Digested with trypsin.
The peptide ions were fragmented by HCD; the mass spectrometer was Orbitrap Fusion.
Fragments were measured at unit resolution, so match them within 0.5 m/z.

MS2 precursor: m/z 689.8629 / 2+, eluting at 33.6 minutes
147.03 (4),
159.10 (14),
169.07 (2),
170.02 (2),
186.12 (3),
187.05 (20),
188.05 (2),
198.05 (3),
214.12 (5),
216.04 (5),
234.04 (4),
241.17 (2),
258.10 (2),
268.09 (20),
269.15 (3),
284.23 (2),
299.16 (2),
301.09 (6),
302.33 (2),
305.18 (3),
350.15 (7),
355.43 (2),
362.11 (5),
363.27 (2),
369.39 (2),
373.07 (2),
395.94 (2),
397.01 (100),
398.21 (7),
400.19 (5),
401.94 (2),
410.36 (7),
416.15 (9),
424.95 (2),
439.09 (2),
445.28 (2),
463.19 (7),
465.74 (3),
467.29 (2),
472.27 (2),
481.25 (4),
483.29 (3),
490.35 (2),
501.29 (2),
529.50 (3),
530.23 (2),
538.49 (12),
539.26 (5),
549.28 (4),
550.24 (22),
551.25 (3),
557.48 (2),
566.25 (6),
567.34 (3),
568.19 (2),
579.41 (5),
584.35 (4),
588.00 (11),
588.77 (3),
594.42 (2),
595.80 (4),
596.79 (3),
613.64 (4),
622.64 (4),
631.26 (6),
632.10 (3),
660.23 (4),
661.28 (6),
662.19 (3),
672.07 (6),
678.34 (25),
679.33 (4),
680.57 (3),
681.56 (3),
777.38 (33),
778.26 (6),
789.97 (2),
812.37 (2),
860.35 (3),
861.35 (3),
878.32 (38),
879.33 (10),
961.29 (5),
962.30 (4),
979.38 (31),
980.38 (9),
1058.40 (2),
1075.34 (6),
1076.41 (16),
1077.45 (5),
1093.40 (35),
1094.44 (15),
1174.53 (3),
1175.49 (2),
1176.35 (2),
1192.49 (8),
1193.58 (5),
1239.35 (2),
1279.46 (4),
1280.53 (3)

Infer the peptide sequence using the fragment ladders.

Precursor neutral mass is 1377.711 Da (m/z 689.8629, charge state 2+).

Reading from the C-terminal end, the y series starts at water plus a proton (19.018):
y1 147.03: +128.01 = K/Q
y2 234.04: +87.01 = S
y3 305.18: +71.14 = A
y4 362.11: +56.93 = G
y5 463.19: +101.08 = T
y6 550.24: +87.05 = S
y7 678.34: +128.10 = K/Q
y8 777.38: +99.04 = V
y9 878.32: +100.94 = T
y10 979.38: +101.06 = T
y11 1093.40: +114.02 = N
y12 1192.49: +99.09 = V
y13 1279.46: +86.97 = S
Spacing between the final y ion and MH+: 99.26 = V

For the b series, read from the N-terminus and start from a proton (1.007):
b(n) 187.05: +186.04 = possibly W, or A + D, or E + G, or S + V (order not shown)
b(n) 400.19: +213.14 = possibly G + R, or N + V (order not shown)

The matched peptide reads VSVNTTVQSTGASK and has a calculated mass of 1377.710 Da. The masses do not tell K from Q, so that choice is not read from the ladders.

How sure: very high, 99%
Explained peaks: y_1 = 147.03, y_2 = 234.04, y_3 = 305.18, y_4 = 362.11, y_5 = 463.19, y_6 = 550.24, y_7 = 678.34, y_8 = 777.38, y_9 = 878.32, y_10 = 979.38, y_11 = 1093.40, y_12 = 1192.49, y_13 = 1279.46, b_2 = 187.05, b_4 = 400.19, y_2-H2O = 216.04, y_7-H2O = 660.23, y_7-NH3 = 661.28, y_9-H2O = 860.35, y_11-NH3 = 1076.41, y_11-H2O++ = 538.49, y_12-H2O = 1174.53, y_12-H2O++ = 588.00, b_3-H2O = 268.09, b_5-H2O = 483.29, b_6-H2O = 584.35, a_2 = 159.10, y_6 isotope = 551.25, y_7-NH3 isotope = 662.19, y_7 isotope = 679.33, y_8 isotope = 778.26, y_9 isotope = 879.33, y_10 isotope = 980.38, y_11-NH3 isotope = 1077.45, y_11 isotope = 1094.44, y_12 isotope = 1193.58, y_13 isotope = 1280.53